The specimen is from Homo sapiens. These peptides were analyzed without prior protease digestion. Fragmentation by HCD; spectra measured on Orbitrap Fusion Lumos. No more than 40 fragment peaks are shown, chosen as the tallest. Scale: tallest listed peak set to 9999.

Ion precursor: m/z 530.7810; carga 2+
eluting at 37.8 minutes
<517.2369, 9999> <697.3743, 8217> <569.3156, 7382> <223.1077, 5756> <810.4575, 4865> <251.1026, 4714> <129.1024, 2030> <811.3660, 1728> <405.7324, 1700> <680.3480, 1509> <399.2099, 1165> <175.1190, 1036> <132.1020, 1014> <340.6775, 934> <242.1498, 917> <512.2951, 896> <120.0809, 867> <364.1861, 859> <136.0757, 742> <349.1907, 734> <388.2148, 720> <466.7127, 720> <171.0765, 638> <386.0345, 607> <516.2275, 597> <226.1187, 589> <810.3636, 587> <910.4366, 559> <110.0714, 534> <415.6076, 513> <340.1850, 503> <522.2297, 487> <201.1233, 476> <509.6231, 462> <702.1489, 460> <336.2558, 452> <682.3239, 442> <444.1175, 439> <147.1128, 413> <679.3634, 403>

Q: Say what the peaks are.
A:
697.3743 → y6
569.3156 → y5
223.1077 → a2
810.4575 → y7
251.1026 → b2
405.7324 → y7++
680.3480 → y6-NH3
399.2099 → y3
175.1190 → y1
340.6775 → y6-NH3++
242.1498 → internal IQ
512.2951 → y4
364.1861 → b3
136.0757 → immonium Y
349.1907 → y6++
110.0714 → immonium H
340.1850 → y6-H2O++
201.1233 → internal LS
679.3634 → y6-H2O

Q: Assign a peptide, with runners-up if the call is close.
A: SYIQGLSHR
Confidence: secure, 99%

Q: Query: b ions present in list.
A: b2 and b3.

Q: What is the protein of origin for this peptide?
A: Calcium load-activated calcium channel (TMCO1, Q9UM00), residues 174 to 182.

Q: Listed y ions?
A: y1, y3, y4, y5, y6 and y7.

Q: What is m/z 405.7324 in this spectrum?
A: m/z 405.7324 corresponds to y7++, i.e. the last 7 residues (IQGLSHR), charge 2+.